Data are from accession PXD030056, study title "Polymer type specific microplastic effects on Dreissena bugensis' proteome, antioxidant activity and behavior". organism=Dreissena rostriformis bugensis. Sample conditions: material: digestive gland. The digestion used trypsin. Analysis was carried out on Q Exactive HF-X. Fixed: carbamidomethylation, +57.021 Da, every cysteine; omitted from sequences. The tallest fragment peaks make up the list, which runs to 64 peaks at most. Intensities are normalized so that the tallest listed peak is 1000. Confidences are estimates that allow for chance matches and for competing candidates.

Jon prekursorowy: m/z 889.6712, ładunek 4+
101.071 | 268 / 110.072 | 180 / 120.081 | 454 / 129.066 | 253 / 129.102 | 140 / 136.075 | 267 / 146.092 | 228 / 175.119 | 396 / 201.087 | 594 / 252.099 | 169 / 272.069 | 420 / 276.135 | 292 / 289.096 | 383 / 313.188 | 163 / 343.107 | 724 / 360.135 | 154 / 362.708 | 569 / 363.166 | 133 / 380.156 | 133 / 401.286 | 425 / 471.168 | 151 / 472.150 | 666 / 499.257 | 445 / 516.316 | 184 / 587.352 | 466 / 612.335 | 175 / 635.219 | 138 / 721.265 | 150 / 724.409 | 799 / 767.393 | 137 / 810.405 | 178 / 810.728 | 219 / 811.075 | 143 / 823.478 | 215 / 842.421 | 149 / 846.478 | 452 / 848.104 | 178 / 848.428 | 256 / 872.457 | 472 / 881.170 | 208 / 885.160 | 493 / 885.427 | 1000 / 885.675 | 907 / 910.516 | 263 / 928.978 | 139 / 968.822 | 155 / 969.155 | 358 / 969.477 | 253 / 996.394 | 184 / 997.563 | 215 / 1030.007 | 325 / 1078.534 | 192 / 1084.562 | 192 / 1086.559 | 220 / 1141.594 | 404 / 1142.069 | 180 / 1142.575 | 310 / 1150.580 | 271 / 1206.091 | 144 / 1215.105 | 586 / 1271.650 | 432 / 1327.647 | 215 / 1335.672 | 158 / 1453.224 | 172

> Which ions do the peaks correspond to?
175.119 is y1 +R, 401.286 is y3 +LI, 516.316 is y4 +D, 587.352 is y5 +A, 724.409 is y6 +H, 362.708 is y6++, 823.478 is y7 +V, 910.516 is y8 +S, 1084.562 is y10 +SS, 1141.594 is y11 +G, 928.978 is y17++, 1030.007 is y19++ +SD, 1086.559 is y20++ +L, 1150.580 is y21++ +Q, 767.393 is y21+++, 1215.105 is y22++ +E, 810.405 is y22+++, 1271.650 is y23++ +I, 848.104 is y23+++, 1335.672 is y24++ +Q, 968.822 is y26+++ +SF, 289.096 is b2 +QC, 360.135 is b3 +A, 842.421 is y16-NH3++, 1142.069 is y21-NH3++, 1206.091 is y22-H2O++, 272.069 is b2-NH3, 343.107 is b3-NH3, 471.168 is b4-H2O, 472.150 is b4-NH3, 635.219 is b5-NH3, 721.265 is b6-H2O, 996.394 is b8-H2O, 101.071 is a1, 885.160 is p-H2O++++, 885.427 is p-NH3++++, 201.087 is int. AE, 276.135 is int. FQ, 363.166 is int. SFQ, 110.072 is imm. H, 120.081 is imm. F, 136.075 is imm. Y, 885.675 is p-NH3++++ isotope, 969.155 is y26+++ isotope, 1142.575 is y21-NH3++ isotope

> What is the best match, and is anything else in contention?
QCAEYSFQIEQLSDRLEESTGSSSVHADLIR
Assignment confidence: confident
Alternative assignments: n/a

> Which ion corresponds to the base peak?
m/z 885.427 = p-NH3++++; the whole peptide after loss of ammonia.